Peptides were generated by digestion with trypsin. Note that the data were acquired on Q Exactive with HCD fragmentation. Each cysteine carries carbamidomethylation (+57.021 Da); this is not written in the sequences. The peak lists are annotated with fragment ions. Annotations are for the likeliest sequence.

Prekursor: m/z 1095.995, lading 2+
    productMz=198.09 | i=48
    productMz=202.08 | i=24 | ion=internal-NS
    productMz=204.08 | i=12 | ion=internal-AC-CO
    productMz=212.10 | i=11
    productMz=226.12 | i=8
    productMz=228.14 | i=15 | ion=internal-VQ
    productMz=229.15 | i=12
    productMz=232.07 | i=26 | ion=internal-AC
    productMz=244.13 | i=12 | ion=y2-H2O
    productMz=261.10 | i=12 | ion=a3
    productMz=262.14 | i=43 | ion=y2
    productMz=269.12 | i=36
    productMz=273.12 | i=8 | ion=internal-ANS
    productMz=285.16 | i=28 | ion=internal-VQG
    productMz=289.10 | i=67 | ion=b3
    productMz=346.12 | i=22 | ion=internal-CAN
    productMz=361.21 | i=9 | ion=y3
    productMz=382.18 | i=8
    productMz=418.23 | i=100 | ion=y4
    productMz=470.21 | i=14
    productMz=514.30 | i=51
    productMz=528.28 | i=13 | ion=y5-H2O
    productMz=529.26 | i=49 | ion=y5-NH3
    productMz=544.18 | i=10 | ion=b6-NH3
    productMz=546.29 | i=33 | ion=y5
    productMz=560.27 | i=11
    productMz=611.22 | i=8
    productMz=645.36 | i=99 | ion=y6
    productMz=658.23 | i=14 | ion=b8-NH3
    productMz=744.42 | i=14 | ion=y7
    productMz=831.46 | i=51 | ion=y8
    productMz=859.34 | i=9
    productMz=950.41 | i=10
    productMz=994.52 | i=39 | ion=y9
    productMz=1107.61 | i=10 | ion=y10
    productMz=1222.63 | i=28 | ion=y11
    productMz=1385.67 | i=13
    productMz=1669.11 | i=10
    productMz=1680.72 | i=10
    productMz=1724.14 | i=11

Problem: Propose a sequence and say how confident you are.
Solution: GACANSGGMYDIYSVVQGVDK
Assignment confidence: firm, 99%

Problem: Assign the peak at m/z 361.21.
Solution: The signal at m/z 361.21 corresponds to y3, namely the last 3 residues (VDK), charge 1+.

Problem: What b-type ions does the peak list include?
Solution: b3.